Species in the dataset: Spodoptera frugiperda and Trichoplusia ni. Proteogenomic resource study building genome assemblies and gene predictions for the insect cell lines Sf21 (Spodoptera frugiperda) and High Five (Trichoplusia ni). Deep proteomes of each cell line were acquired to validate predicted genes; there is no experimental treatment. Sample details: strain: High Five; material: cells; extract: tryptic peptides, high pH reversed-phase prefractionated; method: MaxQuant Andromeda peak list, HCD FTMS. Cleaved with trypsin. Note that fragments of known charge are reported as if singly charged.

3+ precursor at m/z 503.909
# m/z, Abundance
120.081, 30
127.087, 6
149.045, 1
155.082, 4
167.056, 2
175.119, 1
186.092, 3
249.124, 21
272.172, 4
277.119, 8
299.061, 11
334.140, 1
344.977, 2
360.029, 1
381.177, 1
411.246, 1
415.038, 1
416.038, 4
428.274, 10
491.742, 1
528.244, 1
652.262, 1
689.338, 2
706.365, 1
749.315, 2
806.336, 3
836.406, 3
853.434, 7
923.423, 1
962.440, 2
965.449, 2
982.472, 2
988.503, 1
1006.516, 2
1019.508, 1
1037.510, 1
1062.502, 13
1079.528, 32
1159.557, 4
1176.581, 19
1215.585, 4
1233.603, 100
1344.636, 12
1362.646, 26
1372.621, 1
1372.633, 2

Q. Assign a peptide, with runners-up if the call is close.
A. FEGPPEFYDRPR
How sure: 99%

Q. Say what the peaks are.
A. 120.081 -> imm. F; 127.087 -> internal-GP-CO; 155.082 -> internal-GP; 175.119 -> y1; 249.124 -> a2; 272.172 -> y2; 277.119 -> b2; 334.140 -> b3; 381.177 -> internal-EGPP; 411.246 -> y3-NH3; 428.274 -> y3; 491.742 -> y7^2+; 528.244 -> b5; 652.262 -> internal-PEFYD; 689.338 -> y5-NH3; 706.365 -> y5; 749.315 -> internal-PPEFYD; 836.406 -> y6-NH3; 853.434 -> y6; 965.449 -> y7-NH3; 982.472 -> y7; 1062.502 -> y8-NH3; 1079.528 -> y8; 1159.557 -> y9-NH3; 1176.581 -> y9; 1215.585 -> y10-H2O; 1233.603 -> y10; 1344.636 -> y11-H2O; 1362.646 -> y11

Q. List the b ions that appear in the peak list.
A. b2, b3 and b5.

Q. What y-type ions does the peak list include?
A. y1, y2, y3, y5, y6, y7, y8, y9, y10 and y11.